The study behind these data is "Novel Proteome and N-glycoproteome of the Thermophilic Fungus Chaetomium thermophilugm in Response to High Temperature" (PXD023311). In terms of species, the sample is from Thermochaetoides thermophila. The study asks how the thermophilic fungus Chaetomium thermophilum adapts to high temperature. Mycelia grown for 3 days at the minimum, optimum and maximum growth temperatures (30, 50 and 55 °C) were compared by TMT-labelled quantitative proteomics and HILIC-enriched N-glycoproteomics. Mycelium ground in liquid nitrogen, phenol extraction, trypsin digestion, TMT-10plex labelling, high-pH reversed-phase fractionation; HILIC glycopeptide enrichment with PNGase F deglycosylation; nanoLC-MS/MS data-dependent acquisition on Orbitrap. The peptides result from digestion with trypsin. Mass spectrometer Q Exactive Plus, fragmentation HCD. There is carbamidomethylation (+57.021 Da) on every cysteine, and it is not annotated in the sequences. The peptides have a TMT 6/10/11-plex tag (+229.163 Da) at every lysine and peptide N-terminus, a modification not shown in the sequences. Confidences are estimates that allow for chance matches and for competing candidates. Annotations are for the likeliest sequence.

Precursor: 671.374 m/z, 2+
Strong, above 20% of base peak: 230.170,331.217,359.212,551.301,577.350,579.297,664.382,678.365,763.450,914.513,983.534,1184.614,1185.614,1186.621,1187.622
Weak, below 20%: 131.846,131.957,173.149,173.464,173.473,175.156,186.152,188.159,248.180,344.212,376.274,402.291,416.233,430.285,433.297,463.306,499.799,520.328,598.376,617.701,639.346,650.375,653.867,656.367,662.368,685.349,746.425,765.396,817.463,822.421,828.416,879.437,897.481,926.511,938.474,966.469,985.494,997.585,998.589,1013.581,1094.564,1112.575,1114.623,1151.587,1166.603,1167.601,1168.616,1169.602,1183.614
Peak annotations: 376.27 [y1], 463.31 [y2], 520.33 [y3], 577.35 [y4], 664.38 [y5], 763.45 [y6], 926.51 [y7], 983.53 [y8], 359.21 [b1], 416.23 [b2], 579.30 [b3], 678.37 [b4], 765.40 [b5], 822.42 [b6], 879.44 [b7], 966.47 [b8], 746.43 [y6-NH3], 331.22 [a1], 551.30 [a3], 938.47 [a8], 662.37 [precursor-H2O++], 230.17 [whole tag]
Sequence: EGYVSGGSK
Certainty: 0.99
Formula: C53[13C]8H98N12[15N]2O19
Monoisotopic mass: 1340.7342 Da
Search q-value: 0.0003
Protein's organism: Chaetomium thermophilum
Observed mass: 1340.733 Da
Residues whose order the peaks leave open: none